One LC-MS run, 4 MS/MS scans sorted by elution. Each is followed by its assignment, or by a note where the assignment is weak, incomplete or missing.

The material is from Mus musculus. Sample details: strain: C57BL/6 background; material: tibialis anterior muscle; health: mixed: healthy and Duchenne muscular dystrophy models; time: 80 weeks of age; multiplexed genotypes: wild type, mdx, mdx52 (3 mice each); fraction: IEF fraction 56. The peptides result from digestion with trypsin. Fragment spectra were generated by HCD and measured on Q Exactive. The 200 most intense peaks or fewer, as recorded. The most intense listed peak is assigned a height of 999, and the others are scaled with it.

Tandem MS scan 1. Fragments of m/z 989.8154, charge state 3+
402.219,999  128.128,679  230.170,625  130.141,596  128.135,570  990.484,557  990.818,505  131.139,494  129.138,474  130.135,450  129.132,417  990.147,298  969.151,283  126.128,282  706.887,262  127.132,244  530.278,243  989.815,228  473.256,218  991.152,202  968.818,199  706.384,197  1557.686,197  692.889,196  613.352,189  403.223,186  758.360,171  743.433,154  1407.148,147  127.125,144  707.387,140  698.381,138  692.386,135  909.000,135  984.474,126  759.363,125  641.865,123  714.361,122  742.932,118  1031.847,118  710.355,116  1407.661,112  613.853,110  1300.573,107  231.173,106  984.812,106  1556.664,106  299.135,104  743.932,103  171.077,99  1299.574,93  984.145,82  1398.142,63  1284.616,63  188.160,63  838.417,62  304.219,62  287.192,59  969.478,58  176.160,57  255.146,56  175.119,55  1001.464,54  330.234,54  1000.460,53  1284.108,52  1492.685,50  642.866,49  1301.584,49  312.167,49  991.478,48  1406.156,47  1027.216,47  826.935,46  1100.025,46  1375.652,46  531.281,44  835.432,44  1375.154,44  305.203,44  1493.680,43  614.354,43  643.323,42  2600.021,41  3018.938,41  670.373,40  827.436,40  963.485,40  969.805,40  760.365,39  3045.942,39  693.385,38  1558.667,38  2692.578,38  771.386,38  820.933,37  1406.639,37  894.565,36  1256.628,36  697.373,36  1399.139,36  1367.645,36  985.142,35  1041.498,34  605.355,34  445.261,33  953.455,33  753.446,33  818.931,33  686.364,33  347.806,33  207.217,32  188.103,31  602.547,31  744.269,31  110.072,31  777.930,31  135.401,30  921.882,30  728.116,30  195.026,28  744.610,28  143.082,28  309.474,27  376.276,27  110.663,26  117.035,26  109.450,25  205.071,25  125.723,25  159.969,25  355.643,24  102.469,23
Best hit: (+229.16)-GDAGP(+15.99)AGPK(+229.16)GEP(+15.99)GSP(+15.99)GENGAP(+15.99)GQMGPR - toss-up, 55% or (+229.16)-GDAGP(+15.99)AGPK(+229.16)GEP(+15.99)GSP(+15.99)GENGAPGQM(+15.99)GPR - long shot, 20%
Explained peaks (first sequence):
126.128	reporter
127.125	reporter
127.132	reporter
128.128	reporter
128.135	reporter
129.132	reporter
129.138	reporter
130.135	reporter
130.141	reporter
131.139	reporter
175.119	y(1)
230.170	cleaved tag
231.173	cleaved tag 13C
255.146	y(2)-NH3
287.192	b(1)
299.135	internal-P(+15.99)GQ
312.167	y(3)-NH3
402.219	b(2)
403.223	b(2) 13C
445.261	a(3)
473.256	b(3)
530.278	b(4)
531.281	b(4) 13C
613.352	b(9)^2
613.853	b(9)^2 13C
614.354	b(9)^2 13C2
641.865	b(10)^2
643.323	b(5)
686.364	a(6)
697.373	b(11)-H2O^2
706.384	b(11)^2
706.887	b(11)^2 13C
707.387	b(11)^2 13C2
714.361	b(6)
753.446	internal-P(+15.99)AGPK(+229.16)G
758.360	y(7)
759.363	y(7) 13C
760.365	y(7) 13C2
771.386	b(7)
984.145	parent-NH3^3
984.474	parent-NH3^3 13C
984.812	parent-NH3^3 13C2
985.142	parent-NH3^3 13C3
989.815	parent^3
990.147	parent^3 13C
990.484	parent^3 13C2
990.818	parent^3 13C3
1000.460	y(10)
1001.464	y(10) 13C
1299.574	y(13)
1300.573	y(13) 13C
1301.584	y(13) 13C2
1556.664	y(16)

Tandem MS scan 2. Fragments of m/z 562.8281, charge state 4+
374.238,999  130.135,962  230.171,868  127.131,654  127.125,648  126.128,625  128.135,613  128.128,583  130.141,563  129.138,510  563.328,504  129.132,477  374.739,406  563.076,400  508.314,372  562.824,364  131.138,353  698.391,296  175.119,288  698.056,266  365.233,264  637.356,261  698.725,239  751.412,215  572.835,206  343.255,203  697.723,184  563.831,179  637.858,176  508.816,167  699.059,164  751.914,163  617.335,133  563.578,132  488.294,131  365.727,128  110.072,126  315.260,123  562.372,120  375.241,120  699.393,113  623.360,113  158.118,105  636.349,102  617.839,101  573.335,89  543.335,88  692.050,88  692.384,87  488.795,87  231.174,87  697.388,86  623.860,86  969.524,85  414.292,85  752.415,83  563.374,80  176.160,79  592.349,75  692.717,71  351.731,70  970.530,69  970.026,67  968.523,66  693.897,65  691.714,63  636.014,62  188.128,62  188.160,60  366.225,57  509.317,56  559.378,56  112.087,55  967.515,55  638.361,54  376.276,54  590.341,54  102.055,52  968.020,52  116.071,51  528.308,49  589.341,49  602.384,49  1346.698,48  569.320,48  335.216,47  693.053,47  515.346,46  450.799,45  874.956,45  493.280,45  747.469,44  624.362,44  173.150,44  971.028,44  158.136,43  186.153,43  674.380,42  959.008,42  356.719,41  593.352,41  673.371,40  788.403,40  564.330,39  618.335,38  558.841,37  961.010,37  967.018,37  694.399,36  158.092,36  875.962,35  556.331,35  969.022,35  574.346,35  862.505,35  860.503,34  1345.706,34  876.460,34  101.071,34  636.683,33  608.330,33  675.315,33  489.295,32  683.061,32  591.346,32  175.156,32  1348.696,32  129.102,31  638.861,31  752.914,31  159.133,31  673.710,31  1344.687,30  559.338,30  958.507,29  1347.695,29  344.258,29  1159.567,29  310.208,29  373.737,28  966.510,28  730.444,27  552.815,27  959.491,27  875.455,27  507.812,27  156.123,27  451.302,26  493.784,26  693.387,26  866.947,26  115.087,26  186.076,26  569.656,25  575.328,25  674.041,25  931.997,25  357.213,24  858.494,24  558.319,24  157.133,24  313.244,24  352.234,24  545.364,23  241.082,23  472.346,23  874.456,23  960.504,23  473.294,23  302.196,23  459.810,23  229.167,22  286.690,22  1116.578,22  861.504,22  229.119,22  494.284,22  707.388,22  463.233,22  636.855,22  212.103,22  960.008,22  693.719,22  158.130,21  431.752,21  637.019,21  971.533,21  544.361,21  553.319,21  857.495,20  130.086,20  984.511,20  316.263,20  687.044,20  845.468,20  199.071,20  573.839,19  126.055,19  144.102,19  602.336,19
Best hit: (+229.16)-IAEK(+229.16)DEEIDQSK(+229.16)R - likely, 75%
Explained peaks:
101.071	imm. Q
102.055	imm. E
112.087	imm. R-NH3
126.128	reporter
127.125	reporter
127.131	reporter
128.128	reporter
128.135	reporter
129.132	reporter
129.138	reporter
130.135	reporter
130.141	reporter
131.138	reporter
158.092	y(1)-NH3
175.119	y(1)
229.119	internal-ID
230.171	cleaved tag
231.174	cleaved tag 13C
310.208	y(3)^2
315.260	a(1)
316.263	a(1) 13C
343.255	b(1)
344.258	b(1) 13C
365.233	y(4)-H2O^2
365.727	y(4)-NH3^2
366.225	y(4)-NH3^2 13C
374.238	y(4)^2
374.739	y(4)^2 13C
375.241	y(4)^2 13C2
414.292	b(2)
431.752	y(5)^2
450.799	b(4)^2
451.302	b(4)^2 13C
473.294	internal-K(+229.16)D
488.294	y(6)^2
488.795	y(6)^2 13C
489.295	y(6)^2 13C2
508.314	b(5)^2
508.816	b(5)^2 13C
509.317	b(5)^2 13C2
543.335	b(3)
552.815	y(7)^2
553.319	y(7)^2 13C
558.319	parent-H2O^4
562.824	parent^4
563.076	parent^4 13C
563.328	parent^4 13C2
563.578	parent^4 13C3
569.320	y(10)^3
569.656	y(10)^3 13C
572.835	b(6)^2
573.335	b(6)^2 13C
573.839	b(6)^2 13C2
602.336	internal-EK(+229.16)D
602.384	y(3)-NH3
608.330	y(8)-H2O^2
617.335	y(8)^2
617.839	y(8)^2 13C
618.335	y(8)^2 13C2
636.014	y(12)^3
636.349	y(12)^3 13C
636.683	y(12)^3 13C2
637.019	y(12)^3 13C3
637.356	b(7)^2
637.858	b(7)^2 13C
638.361	b(7)^2 13C2
638.861	b(7)^2 13C3
673.371	internal-AEK(+229.16)D
693.897	b(8)^2
694.399	b(8)^2 13C
730.444	y(4)-NH3
747.469	y(4)
751.412	b(9)^2
751.914	b(9)^2 13C
752.415	b(9)^2 13C2
752.914	b(9)^2 13C3
845.468	y(5)-NH3
1348.696	y(9)

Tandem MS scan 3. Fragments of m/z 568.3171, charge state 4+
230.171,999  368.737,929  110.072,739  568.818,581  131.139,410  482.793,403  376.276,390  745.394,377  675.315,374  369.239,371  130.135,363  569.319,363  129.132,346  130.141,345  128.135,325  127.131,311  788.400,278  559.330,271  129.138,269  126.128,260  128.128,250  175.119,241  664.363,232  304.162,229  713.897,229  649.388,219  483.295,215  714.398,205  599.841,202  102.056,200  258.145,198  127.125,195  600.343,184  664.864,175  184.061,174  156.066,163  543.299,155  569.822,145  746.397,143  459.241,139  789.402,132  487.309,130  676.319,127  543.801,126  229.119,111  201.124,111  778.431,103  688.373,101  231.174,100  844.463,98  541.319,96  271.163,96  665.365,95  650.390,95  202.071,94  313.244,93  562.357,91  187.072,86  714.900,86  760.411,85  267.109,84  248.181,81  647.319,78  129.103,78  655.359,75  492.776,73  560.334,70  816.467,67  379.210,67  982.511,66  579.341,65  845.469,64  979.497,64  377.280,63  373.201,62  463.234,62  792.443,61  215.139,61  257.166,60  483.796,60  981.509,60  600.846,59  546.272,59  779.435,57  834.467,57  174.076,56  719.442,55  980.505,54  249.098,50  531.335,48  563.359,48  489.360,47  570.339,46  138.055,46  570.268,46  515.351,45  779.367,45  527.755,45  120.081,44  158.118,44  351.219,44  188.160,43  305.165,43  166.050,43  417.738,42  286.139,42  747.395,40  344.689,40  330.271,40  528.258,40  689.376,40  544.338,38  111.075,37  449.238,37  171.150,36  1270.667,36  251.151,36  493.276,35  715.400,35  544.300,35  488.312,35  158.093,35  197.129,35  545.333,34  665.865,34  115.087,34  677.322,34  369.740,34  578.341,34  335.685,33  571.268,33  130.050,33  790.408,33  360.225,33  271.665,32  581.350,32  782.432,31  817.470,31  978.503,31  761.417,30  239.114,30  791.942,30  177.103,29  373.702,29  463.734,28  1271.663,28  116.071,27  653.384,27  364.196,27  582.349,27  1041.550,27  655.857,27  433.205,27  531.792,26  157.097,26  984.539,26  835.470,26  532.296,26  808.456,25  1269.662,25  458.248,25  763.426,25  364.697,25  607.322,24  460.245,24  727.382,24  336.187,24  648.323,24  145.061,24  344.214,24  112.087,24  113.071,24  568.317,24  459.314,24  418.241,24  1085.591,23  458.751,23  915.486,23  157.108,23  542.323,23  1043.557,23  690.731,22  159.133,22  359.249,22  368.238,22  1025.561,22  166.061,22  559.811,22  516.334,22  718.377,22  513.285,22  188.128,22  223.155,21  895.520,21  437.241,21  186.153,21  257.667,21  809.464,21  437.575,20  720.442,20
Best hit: (+229.16)-TK(+100.02)EGVVEITGK(+229.16)HEER - very likely, 90%
Modifications: a TMT 6/10/11-plex tag on the N-terminus, succinylation on K2 and a TMT 6/10/11-plex tag on K11
Formula: C92[13C]8H166N24[15N]2O33
Precursor error: +3.2 ppm
Explained intensity: 50%
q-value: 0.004
Explained peaks:
102.056	imm. E
110.072	imm. H
111.075	imm. H 13C
112.087	imm. R-NH3
126.128	reporter
127.125	reporter
127.131	reporter
128.128	reporter
128.135	reporter
129.132	reporter
129.138	reporter
130.135	reporter
130.141	reporter
131.139	reporter
157.108	y(1)-H2O
158.093	y(1)-NH3
175.119	y(1)
230.171	cleaved tag
231.174	cleaved tag 13C
271.163	b(2)-H2O^2
271.665	b(2)-H2O^2 13C
286.139	internal-EGV
304.162	y(2)
305.165	y(2) 13C
335.685	b(3)-H2O^2
336.187	b(3)-H2O^2 13C
344.689	b(3)^2
364.196	b(4)-H2O^2
364.697	b(4)-H2O^2 13C
373.201	b(4)^2
373.702	b(4)^2 13C
433.205	y(3)
492.776	y(6)^2
493.276	y(6)^2 13C
516.334	internal-TGK(+229.16)
531.335	a(2)
541.319	b(2)-H2O
542.323	b(2)-H2O 13C
543.299	y(7)^2
543.801	y(7)^2 13C
544.300	y(7)^2 13C2
559.330	b(2)
560.334	b(2) 13C
568.317	parent^4
570.268	y(4)
571.268	y(4) 13C
599.841	y(8)^2
600.343	y(8)^2 13C
600.846	y(8)^2 13C2
655.359	y(9)-H2O^2
655.857	y(9)-H2O^2 13C
664.363	y(9)^2
664.864	y(9)^2 13C
665.365	y(9)^2 13C2
665.865	y(9)^2 13C3
688.373	b(3)
689.376	b(3) 13C
713.897	y(10)^2
714.398	y(10)^2 13C
714.900	y(10)^2 13C2
715.400	y(10)^2 13C3
727.382	b(4)-H2O
745.394	b(4)
746.397	b(4) 13C
747.395	b(4) 13C2
763.426	y(11)^2
791.942	y(12)^2
816.467	a(5)
817.470	a(5) 13C
844.463	b(5)
845.469	b(5) 13C
984.539	y(6)
1085.591	y(7)

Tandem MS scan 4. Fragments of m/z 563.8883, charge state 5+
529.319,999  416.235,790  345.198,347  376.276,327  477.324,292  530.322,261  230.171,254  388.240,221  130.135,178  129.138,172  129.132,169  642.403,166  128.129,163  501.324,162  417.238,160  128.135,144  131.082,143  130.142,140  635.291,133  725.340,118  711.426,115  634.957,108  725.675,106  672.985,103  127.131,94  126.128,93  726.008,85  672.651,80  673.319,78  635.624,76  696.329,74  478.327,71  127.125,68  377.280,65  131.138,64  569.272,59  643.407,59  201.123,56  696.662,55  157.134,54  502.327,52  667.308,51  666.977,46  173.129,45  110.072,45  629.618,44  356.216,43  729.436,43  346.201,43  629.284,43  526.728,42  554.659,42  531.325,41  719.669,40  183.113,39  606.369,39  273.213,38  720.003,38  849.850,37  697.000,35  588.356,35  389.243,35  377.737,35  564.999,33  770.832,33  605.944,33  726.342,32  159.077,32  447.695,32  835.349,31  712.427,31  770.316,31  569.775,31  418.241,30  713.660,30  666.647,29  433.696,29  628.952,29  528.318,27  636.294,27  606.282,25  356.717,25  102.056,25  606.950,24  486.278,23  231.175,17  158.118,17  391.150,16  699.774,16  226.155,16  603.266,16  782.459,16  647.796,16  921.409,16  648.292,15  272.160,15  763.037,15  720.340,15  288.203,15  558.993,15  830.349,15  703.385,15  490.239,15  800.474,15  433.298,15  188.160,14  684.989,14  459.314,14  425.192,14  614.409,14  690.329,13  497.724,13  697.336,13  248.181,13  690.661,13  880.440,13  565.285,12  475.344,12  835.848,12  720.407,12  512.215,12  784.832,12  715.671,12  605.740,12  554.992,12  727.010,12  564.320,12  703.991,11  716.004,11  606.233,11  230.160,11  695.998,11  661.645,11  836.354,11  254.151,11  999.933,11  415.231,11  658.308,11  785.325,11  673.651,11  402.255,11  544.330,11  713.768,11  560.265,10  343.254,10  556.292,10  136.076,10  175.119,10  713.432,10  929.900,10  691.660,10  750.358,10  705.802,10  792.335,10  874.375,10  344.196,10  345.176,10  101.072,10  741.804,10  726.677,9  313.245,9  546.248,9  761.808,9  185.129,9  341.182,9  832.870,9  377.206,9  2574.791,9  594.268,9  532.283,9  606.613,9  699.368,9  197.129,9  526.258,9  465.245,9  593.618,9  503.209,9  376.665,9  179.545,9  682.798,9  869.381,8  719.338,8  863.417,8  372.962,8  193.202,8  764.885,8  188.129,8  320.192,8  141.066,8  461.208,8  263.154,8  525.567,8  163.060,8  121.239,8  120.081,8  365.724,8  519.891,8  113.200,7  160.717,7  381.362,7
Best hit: (+229.16)-DALLSALSIQNYHLEC(+57.02)NETK(+229.16) + a calcium ion in place of two protons (+37.947 Da) (site open) - very likely, 90%
Explained peaks:
101.072	imm. Q
102.056	imm. E
110.072	imm. H
126.128	reporter
127.125	reporter
127.131	reporter
128.129	reporter
128.135	reporter
129.132	reporter
129.138	reporter
130.135	reporter
130.142	reporter
131.082	internal-SA-CO
131.138	reporter
136.076	imm. Y
141.066	internal-SA-H2O
157.134	internal-AL-CO
159.077	internal-SA
173.129	internal-LS-CO
183.113	internal-LS-H2O
185.129	internal-AL
201.123	internal-LS
230.160	y(2)-H2O^2
230.171	cleaved tag
231.175	cleaved tag 13C
254.151	internal-LSA-H2O
272.160	internal-LSA
345.198	b(1)
346.201	b(1) 13C
376.276	y(1)
377.280	y(1) 13C
388.240	a(2)
389.243	a(2) 13C
416.235	b(2)
417.238	b(2) 13C
418.241	b(2) 13C2
459.314	y(2)-H2O
477.324	y(2)
478.327	y(2) 13C
501.324	a(3)
502.327	a(3) 13C
525.567	y(10)^3
529.319	b(3)
530.322	b(3) 13C
531.325	b(3) 13C2
588.356	y(3)-H2O
605.944	y(12)^3
606.282	y(12)^3 13C
606.369	y(3)
606.613	y(12)^3 13C2
614.409	a(4)
634.957	y(13)^3
635.291	y(13)^3 13C
635.624	y(13)^3 13C2
642.403	b(4)
643.407	b(4) 13C
672.651	y(14)^3
672.985	y(14)^3 13C
673.319	y(14)^3 13C2
673.651	y(14)^3 13C3
696.329	y(15)^3
696.662	y(15)^3 13C
697.000	y(15)^3 13C2
697.336	y(15)^3 13C3
703.385	y(4)-NH3
711.426	b(5)-H2O
712.427	b(5)-H2O 13C
713.432	b(5)-H2O 13C2
720.407	y(4)
725.340	y(16)^3
725.675	y(16)^3 13C
726.008	y(16)^3 13C2
726.342	y(16)^3 13C3
729.436	b(5)
763.037	y(17)^3
782.459	b(6)-H2O
800.474	b(6)
863.417	y(5)-NH3
880.440	y(5)